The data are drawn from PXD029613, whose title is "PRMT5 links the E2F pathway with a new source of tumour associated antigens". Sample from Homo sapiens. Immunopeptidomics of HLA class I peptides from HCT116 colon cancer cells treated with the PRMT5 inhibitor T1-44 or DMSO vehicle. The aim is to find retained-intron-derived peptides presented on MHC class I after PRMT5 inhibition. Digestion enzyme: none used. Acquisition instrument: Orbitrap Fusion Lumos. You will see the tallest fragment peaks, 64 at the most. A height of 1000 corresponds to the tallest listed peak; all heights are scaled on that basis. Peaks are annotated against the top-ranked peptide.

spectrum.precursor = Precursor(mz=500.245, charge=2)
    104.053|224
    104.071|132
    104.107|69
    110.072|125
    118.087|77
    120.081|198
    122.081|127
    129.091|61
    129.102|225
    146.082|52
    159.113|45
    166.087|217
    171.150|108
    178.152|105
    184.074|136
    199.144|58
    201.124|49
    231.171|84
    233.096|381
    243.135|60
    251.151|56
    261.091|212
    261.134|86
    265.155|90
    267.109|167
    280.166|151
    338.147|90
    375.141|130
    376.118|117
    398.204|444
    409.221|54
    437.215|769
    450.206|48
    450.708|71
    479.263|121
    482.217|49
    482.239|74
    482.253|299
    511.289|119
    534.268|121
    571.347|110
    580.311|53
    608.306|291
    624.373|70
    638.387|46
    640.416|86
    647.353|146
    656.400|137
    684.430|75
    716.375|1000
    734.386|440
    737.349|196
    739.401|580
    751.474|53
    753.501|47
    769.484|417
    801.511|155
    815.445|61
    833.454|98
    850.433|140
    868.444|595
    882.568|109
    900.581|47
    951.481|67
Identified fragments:
398.20 y3 +HEI
511.29 y4 +I
624.37 y5 +L
739.40 y6 +D
868.44 y7 +E
261.09 b2 +ME
376.12 b3 +D
243.14 y2-H2O
850.43 y7-H2O
233.10 a2
479.26 int DLIH
104.05 Imm-M
110.07 Imm-H
Proposed peptide: MEDLIHEI [high, 99%]
Monoisotopic mass: 998.4743 Da | Share of listed intensity explained: 29% | Bonds covered: 5 of 7 | Observed mass: 998.475 Da
Likely also present: HEAVPLSVF/2 at m/z 499.77, with y1 166.09, y2 265.16, b2 267.11, b3 338.15, b4 437.22, b5 534.27, b6 647.35, b7 734.39, b8 833.45